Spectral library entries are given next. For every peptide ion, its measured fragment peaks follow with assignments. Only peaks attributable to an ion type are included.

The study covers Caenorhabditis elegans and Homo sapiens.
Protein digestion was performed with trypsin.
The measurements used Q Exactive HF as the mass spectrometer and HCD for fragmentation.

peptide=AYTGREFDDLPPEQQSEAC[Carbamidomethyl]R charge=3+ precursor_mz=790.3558
(175.1188, 7) <y1>
(195.1134, 4) <internal PP>
(199.1082, 3) <internal PE-CO>
(207.1129, 8) <a2>
(227.1027, 4) <internal PE>
(235.1081, 3) <b2>
(324.1545, 5) <internal PPE>
(335.1506, 2) <y2>
(355.1617, 3) <internal PEQ>
(406.1860, 6) <y3>
(430.6866, 3) <y7-H2O^2>
(452.2157, 5) <internal PPEQ>
(519.2169, 4) <b9-H2O^2>
(535.2308, 4) <y4>
(544.2255, 4) <y9-NH3^2>
(549.2761, 2) <b5>
(552.7410, 15) <y9^2>
(580.2737, 3) <internal PPEQQ>
(592.2621, 2) <y10-H2O^2>
(592.7535, 4) <y10-NH3^2>
(601.2671, 100) <y10^2>
(622.2620, 13) <y5>
(733.3000, 2) <y6-NH3>
(750.3214, 10) <y6>
(878.3806, 10) <y7>
(940.4169, 8) <b8>
(989.4110, 2) <y8-H2O>
(1007.4194, 8) <y8>
(1037.4260, 3) <b9-H2O>
(1055.4432, 77) <b9>
(1067.9792, 2) <y18^2>
(1087.4442, 4) <y9-NH3>
(1104.4734, 47) <y9>
(1150.5093, 2) <b10-H2O>
(1168.5261, 38) <b10>
(1184.4969, 2) <y10-NH3>
(1201.5253, 19) <y10>
Reliability: 99%

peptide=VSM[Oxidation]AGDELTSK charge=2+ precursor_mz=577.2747
(84.0450, 20) <imm. E-H2O>
(84.0814, 43) <imm. K-NH3>
(86.0971, 62) <imm. L/I>
(102.0554, 27) <imm. E>
(129.1024, 100) <y1-H2O>
(130.0864, 38) <y1-NH3>
(147.1128, 86) <y1>
(159.1122, 25) <a2>
(169.0974, 16) <b2-H2O>
(187.1083, 21) <b2>
(234.1467, 17) <y2>
(316.1325, 13) <b3-H2O>
(335.1923, 25) <y3>
(448.2723, 11) <y4>
(749.3672, 36) <y7>
(820.4058, 57) <y8>
(903.4410, 9) <y9-CH4SO>
Reliability: 99%

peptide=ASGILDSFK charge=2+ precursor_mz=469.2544
(84.0814, 16) <imm. K-NH3>
(86.0971, 100) <imm. L/I>
(120.0813, 22) <imm. F>
(129.1026, 26) <y1-H2O>
(130.0864, 12) <y1-NH3>
(131.0816, 67) <a2>
(141.0658, 15) <b2-H2O>
(143.1181, 35) <internal GI-CO>
(145.0610, 4) <internal SG>
(147.1129, 30) <y1>
(159.0767, 43) <b2>
(171.1133, 7) <internal GI>
(198.0874, 24) <b3-H2O>
(201.1231, 29) <internal LD-CO>
(207.1128, 8) <internal SF-CO>
(216.0977, 8) <b3>
(229.1181, 6) <internal LD>
(235.1060, 4) <internal SF>
(240.1335, 5) <internal SGI-H2O>
(258.1449, 7) <internal SGI>
(294.1811, 22) <y2>
(298.1393, 4) <internal LDS-H2O>
(316.1508, 11) <internal LDS>
(381.2140, 38) <y3>
(496.2405, 37) <y4>
(591.3147, 6) <y5-H2O>
(609.3257, 57) <y5>
(722.4059, 9) <y6>
(779.4293, 36) <y7>
(848.4504, 4) <y8-H2O>
(866.4694, 15) <y8>
Reliability: 99%

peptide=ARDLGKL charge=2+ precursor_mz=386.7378
(84.0815, 52) <imm. K-NH3>
(86.0971, 100) <imm. L/I>
(112.0870, 4) <imm. R-NH3>
(132.1021, 22) <y1>
(211.1186, 5) <b2-NH3>
(260.1964, 6) <y2>
(317.2172, 4) <y3>
(326.1423, 8) <b3-NH3>
(343.1720, 24) <b3>
(377.7375, 6) <prec-H2O^2>
(378.2271, 6) <prec-NH3^2>
(428.2654, 6) <a4>
(456.2576, 6) <b4>
(485.2843, 12) <a5>
(513.2789, 48) <b5>
(641.3733, 15) <b6>
Reliability: 90%

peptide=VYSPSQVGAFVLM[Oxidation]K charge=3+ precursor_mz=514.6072
(120.0811, 100) <imm. F>
(129.1025, 33) <y1-H2O>
(130.0863, 15) <y1-NH3>
(136.0759, 62) <imm. Y>
(147.1129, 30) <y1>
(230.1493, 12) <y2-CH4SO>
(235.1444, 35) <a2>
(263.1400, 15) <b2>
(276.1355, 22) <y2-H2O>
(294.1484, 29) <y2>
(295.1402, 16) <internal PSQ-H2O>
(313.1511, 26) <internal PSQ>
(343.2344, 15) <y3-CH4SO>
(350.1704, 11) <b3>
(375.2040, 12) <internal VGAF>
(400.1806, 13) <internal SPSQ>
(407.2325, 33) <y3>
(412.2219, 10) <internal PSQV>
(442.3046, 10) <y4-CH4SO>
(506.3034, 19) <y4>
(516.2473, 7) <b5-H2O>
(589.3722, 11) <y5-CH4SO>
(644.3074, 10) <b6-H2O>
(653.3707, 15) <y5>
(660.4060, 7) <y6-CH4SO>
(662.3157, 11) <b6>
(717.4327, 24) <y7-CH4SO>
(781.4263, 23) <y7>
Reliability: 99%

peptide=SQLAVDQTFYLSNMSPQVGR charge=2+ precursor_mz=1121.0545
(171.1126, 5) <internal AV>
(175.1190, 12) <y1>
(185.1286, 12) <internal LA>
(199.0723, 8) <b2-NH3>
(201.1231, 4) <internal LS>
(216.0981, 100) <b2>
(226.1187, 6) <internal PQ>
(228.1338, 4) <internal QV>
(232.1407, 34) <y2>
(242.1500, 6) <internal QL>
(244.0940, 7) <internal DQ>
(311.1707, 5) <b3-H2O>
(312.1552, 5) <b3-NH3>
(325.1873, 4) <internal PQV>
(329.1819, 71) <b3>
(331.2105, 9) <y3>
(343.1603, 4) <internal VDQ>
(372.2239, 5) <a4>
(382.2093, 11) <b4-H2O>
(383.1912, 10) <b4-NH3>
(399.2262, 6) <internal LAVD>
(400.2191, 45) <b4>
(481.2750, 4) <b5-H2O>
(482.2612, 5) <b5-NH3>
(499.2877, 11) <b5>
(539.2996, 7) <y5-NH3>
(556.3207, 67) <y5>
(614.3094, 5) <b6>
(643.3553, 34) <y6>
(774.3945, 12) <y7>
(888.4356, 21) <y8>
(958.4391, 5) <y9-NH3>
(975.4682, 57) <y9>
(1088.5525, 39) <y10>
(1251.6163, 45) <y11>
(1398.6814, 43) <y12>
(1499.7330, 36) <y13>
(1610.7697, 13) <y14-NH3>
(1627.7885, 24) <y14>
(1742.8215, 51) <y15>
(1841.9001, 21) <y16>
(1895.8923, 4) <y17-NH3>
(1912.9282, 12) <y17>
Reliability: 99%